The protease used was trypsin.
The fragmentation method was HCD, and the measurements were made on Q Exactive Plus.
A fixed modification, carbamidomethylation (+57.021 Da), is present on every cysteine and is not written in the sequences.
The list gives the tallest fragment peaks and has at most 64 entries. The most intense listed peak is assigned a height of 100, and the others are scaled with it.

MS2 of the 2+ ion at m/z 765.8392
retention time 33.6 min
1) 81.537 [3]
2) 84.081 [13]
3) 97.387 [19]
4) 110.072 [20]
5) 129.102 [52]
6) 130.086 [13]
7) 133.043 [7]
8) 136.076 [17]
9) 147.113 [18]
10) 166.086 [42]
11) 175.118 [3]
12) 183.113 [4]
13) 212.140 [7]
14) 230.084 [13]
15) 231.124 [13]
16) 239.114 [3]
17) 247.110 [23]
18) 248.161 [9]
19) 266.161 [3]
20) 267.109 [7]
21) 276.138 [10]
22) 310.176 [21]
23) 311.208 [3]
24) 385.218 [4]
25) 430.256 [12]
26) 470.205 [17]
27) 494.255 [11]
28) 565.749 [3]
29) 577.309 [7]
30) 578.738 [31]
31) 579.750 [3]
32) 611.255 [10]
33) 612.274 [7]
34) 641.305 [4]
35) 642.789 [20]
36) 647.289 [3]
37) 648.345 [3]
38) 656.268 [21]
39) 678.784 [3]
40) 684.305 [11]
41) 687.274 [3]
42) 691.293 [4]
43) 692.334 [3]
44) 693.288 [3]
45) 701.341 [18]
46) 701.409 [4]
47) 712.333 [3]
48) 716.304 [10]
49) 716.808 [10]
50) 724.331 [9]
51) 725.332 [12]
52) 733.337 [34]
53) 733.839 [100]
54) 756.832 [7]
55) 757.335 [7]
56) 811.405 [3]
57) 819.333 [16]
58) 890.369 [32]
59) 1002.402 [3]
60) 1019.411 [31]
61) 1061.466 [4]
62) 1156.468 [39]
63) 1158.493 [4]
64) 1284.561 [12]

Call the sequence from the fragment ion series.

From precursor m/z 765.8392 and charge 2+, the neutral mass comes to 1529.664 Da.

The y ions, taken from the C-terminus, build up from water plus a proton (19.018):
y1 147.113: +128.095 = K
y2 310.176: +163.063 = Y
y3 470.205: +160.029 = C(+57.02)
y 656.268: +186.063 = a gap (could be W, or A + D, or E + G, in either order)
y 819.333: +163.065 = Y
y 890.369: +71.036 = A
y 1019.411: +129.042 = E
y 1156.468: +137.057 = H
y 1284.561: +128.093 = K
Going from the last y ion to the whole peptide (MH+): 246.11 = a gap (could be M(+15.99) + V, in either order)

Here is the b series, read from the N-terminus and starting from a proton (1.007):
b2 247.110: +246.103 = a gap (could be M(+15.99) + V, in either order)
b 641.305: +394.195 = a gap, left open
b 1061.466: +420.161 = a gap, left open
Mass difference, last b ion to MH+ minus H2O: 451.19 = a gap, left open

Result: {246.103}KHEAY{186.063}CYK, incomplete where a mass is shown.

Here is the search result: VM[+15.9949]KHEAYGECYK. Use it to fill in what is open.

246.103 Da is VM[+15.9949], whose residues add up to 246.104.
186.063 Da is GE, whose residues add up to 186.064.
Peptide mass: 1529.664 Da (calculated).

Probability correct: 0.99
Ions assigned: 733.839 = precursor-CH4SO++, 129.102 = y1-H2O+, 1156.468 = y9+, 890.369 = y7+, 578.738 = y9++, 1019.411 = y8+, 247.110 = b2+, 656.268 = y5+, 310.176 = y2+, 110.072 = H immonium, 642.789 = y10++, 147.113 = y1+, 470.205 = y3+, 136.076 = Y immonium, 819.333 = y6+, 84.081 = K-NH3 immonium, 130.086 = y1-NH3+, 1284.561 = y10+, 494.255 = b4-H2O+, 684.305 = y11-CH4SO++, 716.808 = y11++ isotope, 276.138 = M[+15.9949]K internal, 716.304 = y11++, 611.255 = b10++, 757.335 = precursor-H2O++ isotope, 756.832 = precursor-H2O++, 267.109 = HE internal, 133.043 = C(cam) immonium, 577.309 = b5-CH4SO+, 641.305 = b5+, 183.113 = b2-CH4SO+, 1061.466 = b9+, 311.208 = b3-CH4SO+, 266.161 = KH internal, 648.345 = b6-CH4SO+, 239.114 = HE-CO internal, 811.405 = b7-CH4SO+